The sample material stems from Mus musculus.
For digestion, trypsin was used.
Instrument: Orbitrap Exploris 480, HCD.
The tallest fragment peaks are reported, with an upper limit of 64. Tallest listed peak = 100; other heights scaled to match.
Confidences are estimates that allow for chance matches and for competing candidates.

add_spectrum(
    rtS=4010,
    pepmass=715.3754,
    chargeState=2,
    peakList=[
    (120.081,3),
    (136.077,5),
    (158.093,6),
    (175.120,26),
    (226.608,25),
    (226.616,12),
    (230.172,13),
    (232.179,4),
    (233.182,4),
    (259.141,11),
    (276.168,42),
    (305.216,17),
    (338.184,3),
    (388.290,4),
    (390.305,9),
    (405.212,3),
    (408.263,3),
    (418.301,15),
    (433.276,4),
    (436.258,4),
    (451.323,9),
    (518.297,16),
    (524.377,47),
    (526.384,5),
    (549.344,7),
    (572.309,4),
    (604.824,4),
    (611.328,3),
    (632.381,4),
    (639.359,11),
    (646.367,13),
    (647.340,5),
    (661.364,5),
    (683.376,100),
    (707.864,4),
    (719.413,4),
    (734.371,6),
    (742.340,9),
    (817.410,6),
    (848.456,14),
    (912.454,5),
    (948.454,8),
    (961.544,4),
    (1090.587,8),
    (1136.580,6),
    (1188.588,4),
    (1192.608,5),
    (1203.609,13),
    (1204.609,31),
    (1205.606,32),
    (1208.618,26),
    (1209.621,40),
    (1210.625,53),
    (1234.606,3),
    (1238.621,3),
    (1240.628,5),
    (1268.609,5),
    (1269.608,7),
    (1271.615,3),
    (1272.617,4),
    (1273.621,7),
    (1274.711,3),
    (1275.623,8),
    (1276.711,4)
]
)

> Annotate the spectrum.
y1+ +R at 175.120, y2+ +T at 276.168, y3+ +E at 405.212, y4+ +L at 518.297, y5+ +E at 647.340, y6+ +S at 734.371, b1+ +(+304.21)-L at 418.301, b2+ +M at 549.344, b5+ +M(+15.99)SE at 912.454, y1-NH3+ at 158.093, y2-NH3+ at 259.141, y7-CH4SO+ at 817.410, y8-CH4SO+ at 948.454, b3-CH4SO+ at 632.381, b4-CH4SO+ at 719.413, b5-CH4SO+ at 848.456, b6-CH4SO+ at 961.544, b7-CH4SO+ at 1090.587, b7-H2O+ at 1136.580, a1+ at 390.305, parent-CH4SO++ at 683.376, whole tag at 305.216

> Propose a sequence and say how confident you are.
(+304.21)-LMM(+15.99)SELETR (confidence 0.95)

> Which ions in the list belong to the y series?
y1, y2, y3, y4, y5 and y6.